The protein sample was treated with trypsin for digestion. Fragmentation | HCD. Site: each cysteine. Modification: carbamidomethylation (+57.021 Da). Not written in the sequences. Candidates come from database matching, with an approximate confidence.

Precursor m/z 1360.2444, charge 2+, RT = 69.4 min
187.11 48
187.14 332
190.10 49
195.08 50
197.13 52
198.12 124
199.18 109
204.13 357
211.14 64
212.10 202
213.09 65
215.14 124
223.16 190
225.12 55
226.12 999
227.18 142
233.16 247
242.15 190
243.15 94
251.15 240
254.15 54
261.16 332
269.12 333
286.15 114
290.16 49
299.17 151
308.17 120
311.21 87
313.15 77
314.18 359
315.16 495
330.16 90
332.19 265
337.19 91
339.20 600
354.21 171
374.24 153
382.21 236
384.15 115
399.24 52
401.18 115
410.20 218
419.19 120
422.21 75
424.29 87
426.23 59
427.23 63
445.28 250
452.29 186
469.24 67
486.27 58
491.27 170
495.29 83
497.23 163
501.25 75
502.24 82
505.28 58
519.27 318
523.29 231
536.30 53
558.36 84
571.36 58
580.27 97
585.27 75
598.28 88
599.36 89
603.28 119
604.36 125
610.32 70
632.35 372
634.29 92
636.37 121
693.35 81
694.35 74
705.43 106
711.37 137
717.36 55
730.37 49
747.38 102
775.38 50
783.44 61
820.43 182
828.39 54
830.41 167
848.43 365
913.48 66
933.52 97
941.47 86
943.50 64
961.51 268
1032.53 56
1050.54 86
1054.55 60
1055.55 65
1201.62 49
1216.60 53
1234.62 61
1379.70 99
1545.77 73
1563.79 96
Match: TIDPNGLHLPSFSPSPQLIFIIQGK
Confidence in the match: 99%
Alternative assignments: none in contention
Precursor mass error: -0.1 ppm
Matched intensity: 54%
Order not fixed by the main ion series: T1-I2, P4-G6, P10-S13, P14-S15, P16-I19, G24-K25
Annotated peaks: 339.20 int PQL, 315.16 y3-NH3+, 632.35 int PNGLHL, 848.43 b8+, 314.18 y3-H2O+, 204.13 y2+, 269.12 int PNG, 187.14 a2+, 519.27 int PNGLH, 961.51 b9+, 332.19 y3+, 445.28 y4+, 382.21 int PNGL, 523.29 int PSPQL, 452.29 int PQLI, 820.43 a8+, 830.41 b8-H2O+, 374.24 int LIF, 299.17 int IQG, 711.37 b7+, 215.14 b2+, 636.37 int PSPQLI, 308.17 int GLH, 419.19 int PSFS, 603.28 int PSFSPS, 384.15 int DPNG, 705.43 y6+, 1379.70 b13+, 580.27 b6-H2O+, 933.52 a9+, 1563.79 b15+, 330.16 b3+, 598.28 b6+, 558.36 y5+, 693.35 b7-H2O+, 313.15 int SPQ, 694.35 b7-NH3+, 1545.77 b15-H2O+, 943.50 b9-H2O+, 426.23 int SPQL, 197.13 b2-H2O+, 730.37 b14-NH3++, 187.11 y2-NH3+